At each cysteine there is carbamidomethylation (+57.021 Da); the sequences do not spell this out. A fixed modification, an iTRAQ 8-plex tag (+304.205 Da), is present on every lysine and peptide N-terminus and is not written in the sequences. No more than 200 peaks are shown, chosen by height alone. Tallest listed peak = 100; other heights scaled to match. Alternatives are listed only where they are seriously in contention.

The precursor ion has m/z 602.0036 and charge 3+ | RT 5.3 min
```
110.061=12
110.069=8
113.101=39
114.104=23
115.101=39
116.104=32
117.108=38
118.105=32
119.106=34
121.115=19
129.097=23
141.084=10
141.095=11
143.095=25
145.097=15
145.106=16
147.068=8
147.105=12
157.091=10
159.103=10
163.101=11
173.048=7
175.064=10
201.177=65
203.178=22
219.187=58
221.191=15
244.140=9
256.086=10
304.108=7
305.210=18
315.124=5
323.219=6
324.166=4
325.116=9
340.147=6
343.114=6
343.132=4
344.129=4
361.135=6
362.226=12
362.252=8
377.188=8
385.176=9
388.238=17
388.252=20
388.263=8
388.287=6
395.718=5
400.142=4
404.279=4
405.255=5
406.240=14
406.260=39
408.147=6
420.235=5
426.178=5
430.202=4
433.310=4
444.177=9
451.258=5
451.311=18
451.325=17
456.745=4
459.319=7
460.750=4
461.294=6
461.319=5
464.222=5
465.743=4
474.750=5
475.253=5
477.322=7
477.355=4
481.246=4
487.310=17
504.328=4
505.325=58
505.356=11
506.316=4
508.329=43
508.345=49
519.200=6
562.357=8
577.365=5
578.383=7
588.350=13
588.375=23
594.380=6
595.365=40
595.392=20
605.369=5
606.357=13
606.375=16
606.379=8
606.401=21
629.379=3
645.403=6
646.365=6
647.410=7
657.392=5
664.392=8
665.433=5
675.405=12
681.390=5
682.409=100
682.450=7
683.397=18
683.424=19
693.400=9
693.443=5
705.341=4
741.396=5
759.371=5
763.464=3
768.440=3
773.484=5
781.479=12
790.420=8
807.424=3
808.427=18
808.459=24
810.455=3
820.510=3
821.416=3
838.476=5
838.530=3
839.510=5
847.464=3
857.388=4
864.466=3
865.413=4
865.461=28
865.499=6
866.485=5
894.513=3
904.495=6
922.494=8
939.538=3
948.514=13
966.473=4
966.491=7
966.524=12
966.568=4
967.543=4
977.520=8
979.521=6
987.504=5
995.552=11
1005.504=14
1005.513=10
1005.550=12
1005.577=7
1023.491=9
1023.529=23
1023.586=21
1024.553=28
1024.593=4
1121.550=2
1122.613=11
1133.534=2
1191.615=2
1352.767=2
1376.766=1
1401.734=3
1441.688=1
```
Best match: TVTSDGTGVSSGK (99%)
Modifications: only the fixed ones | Formula: C61[13C]14H130N20[15N]2O28 | Explained intensity: 40% | Cleavages seen: 12 of 12 | Precursor neutral mass: 1802.989 Da | Residues whose order the peaks leave open: none
Ions assigned: 113.101 reporter | 114.104 reporter | 115.101 reporter | 116.104 reporter | 117.108 reporter | 118.105 reporter | 119.106 reporter | 121.115 reporter | 361.135 internal TSDG | 406.260 b1 | 433.310 y1-H2O | 451.325 y1 | 487.310 b2-H2O | 505.325 b2 | 508.345 y2 | 577.365 y3-H2O | 578.383 a3 | 588.375 b3-H2O | 595.365 y3 | 606.375 b3 | 664.392 y4-H2O | 675.405 b4-H2O | 682.409 y4 | 693.400 b4 | 763.464 y5-H2O | 781.479 y5 | 790.420 b5-H2O | 808.427 b5 | 865.461 b6 | 939.538 y7 | 966.491 b7 | 979.521 y8-NH3 | 1005.513 b8-H2O | 1023.529 b8 | 1122.613 b9 | 1191.615 b10-H2O

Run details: Material from Arachis hypogaea was analysed. Recorded for this sample: run type: fraction series; material: shell; extract: high-pH reversed-phase peptide fraction; itraq channels: mixed treatment conditions. Digestion enzyme: trypsin. Acquired on TripleTOF 5600.